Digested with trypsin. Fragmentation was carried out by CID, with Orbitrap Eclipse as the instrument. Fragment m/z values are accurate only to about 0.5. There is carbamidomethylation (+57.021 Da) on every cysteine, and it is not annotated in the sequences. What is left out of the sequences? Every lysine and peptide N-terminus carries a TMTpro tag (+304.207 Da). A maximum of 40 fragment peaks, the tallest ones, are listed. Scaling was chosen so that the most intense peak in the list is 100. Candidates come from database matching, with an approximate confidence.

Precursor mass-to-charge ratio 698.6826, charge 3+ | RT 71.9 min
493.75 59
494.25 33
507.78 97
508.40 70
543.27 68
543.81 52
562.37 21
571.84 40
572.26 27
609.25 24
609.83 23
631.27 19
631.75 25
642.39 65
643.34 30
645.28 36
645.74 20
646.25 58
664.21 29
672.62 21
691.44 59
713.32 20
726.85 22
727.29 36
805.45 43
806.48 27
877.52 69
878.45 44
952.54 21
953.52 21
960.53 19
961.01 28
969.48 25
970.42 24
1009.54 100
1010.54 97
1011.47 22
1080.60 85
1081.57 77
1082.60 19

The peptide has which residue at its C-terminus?
It is arginine (R).

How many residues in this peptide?
The peptide is 15 residues long.

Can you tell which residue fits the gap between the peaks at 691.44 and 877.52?
Gap 186.08: tryptophan (W), residue mass 186.08.

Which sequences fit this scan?
QEEWHAGFYPALADR 0.99

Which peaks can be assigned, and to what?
{"b5^2+": 507.78, "b6^2+": 543.27, "b2": 562.37, "b7^2+": 571.84, "y11^2+": 609.25, "y6": 642.39, "y6 13C": 643.34, "b8^2+": 645.28, "b3": 691.44, "b9^2+": 727.29, "y7": 805.45, "y7 13C": 806.48, "b4": 877.52, "b4 13C": 878.45, "y8": 952.54, "b14^2+": 960.53, "y9": 1009.54, "y10": 1080.60}

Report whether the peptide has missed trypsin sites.
It has none.

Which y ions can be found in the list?
y6, y7, y8, y9, y10 and y11.

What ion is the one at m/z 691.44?
m/z 691.44 is identified as b3, representing the first 3 residues (QEE), charge 1+.

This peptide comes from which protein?
D-3-phosphoglycerate dehydrogenase (KY5_5669, A0A291QGP0), residues 128 to 142.